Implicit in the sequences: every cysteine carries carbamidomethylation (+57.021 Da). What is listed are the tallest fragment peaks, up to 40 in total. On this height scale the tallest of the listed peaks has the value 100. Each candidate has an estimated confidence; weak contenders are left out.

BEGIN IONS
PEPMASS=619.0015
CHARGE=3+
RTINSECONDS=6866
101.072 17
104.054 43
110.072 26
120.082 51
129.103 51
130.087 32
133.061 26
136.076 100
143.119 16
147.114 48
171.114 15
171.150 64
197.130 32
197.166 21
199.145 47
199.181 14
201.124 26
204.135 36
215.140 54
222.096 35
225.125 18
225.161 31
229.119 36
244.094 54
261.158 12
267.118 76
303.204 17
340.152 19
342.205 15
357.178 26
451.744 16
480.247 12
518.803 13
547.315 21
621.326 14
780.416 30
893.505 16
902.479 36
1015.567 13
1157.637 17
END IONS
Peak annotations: Imm-Q = 101.072; Imm-H = 110.072; y1-H2O+ = 129.103; y1-NH3+ = 130.087; Imm-Y = 136.076; y1+ = 147.114; y2+ = 204.135; a2+ = 215.140; b2-H2O+ = 225.125; y3+ = 303.204; b3-H2O+ = 340.152; internal LDQ = 357.178; y9++ = 518.803; y10++ = 547.315
Proposed sequence: ELDQLYGPTWHVIVGK
Reliability: 0.90
Modifications: none
Molecular formula: C87H131N21O24
Theoretical neutral mass: 1853.9676 Da
Mass error: +8.1 ppm
Bond coverage: 5 of 15
Protein's organism: Candida albicans
Neutral mass: 1853.983 Da
Order not shown by the fragments: E1-Y6, P8-I13

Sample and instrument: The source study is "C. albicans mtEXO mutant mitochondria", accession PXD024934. organism=Candida albicans. For digestion, trypsin was used. Run on LTQ Orbitrap Elite, fragmented with HCD.